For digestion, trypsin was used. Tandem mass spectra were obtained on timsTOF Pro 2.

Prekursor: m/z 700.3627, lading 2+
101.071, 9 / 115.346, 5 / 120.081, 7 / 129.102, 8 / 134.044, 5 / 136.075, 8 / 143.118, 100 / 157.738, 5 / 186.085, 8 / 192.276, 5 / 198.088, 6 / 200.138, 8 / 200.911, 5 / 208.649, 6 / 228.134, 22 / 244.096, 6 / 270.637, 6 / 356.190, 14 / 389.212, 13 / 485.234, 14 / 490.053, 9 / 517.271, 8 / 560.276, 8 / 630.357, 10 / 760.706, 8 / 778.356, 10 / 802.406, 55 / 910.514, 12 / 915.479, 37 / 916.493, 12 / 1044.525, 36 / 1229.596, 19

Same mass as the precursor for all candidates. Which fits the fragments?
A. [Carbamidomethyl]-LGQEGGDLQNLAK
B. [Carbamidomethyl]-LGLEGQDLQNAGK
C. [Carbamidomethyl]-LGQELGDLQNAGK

C. b and y ions matched to peaks: 6 for A, 5 for B and 10 for C.

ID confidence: 0.85
Ions assigned: 389.212 -> y4 | 517.271 -> y5 +Q | 630.357 -> y6 +L | 802.406 -> y8 +GD | 915.479 -> y9 +L | 1044.525 -> y10 +E | 1229.596 -> y12 +GQ | 228.134 -> b2 +[Carbamidomethyl]-LG | 356.190 -> b3 +Q | 485.234 -> b4 +E | 129.102 -> y1-H2O | 143.118 -> a1 | 200.138 -> a2 | 186.085 -> int(GQ) | 101.071 -> imm Q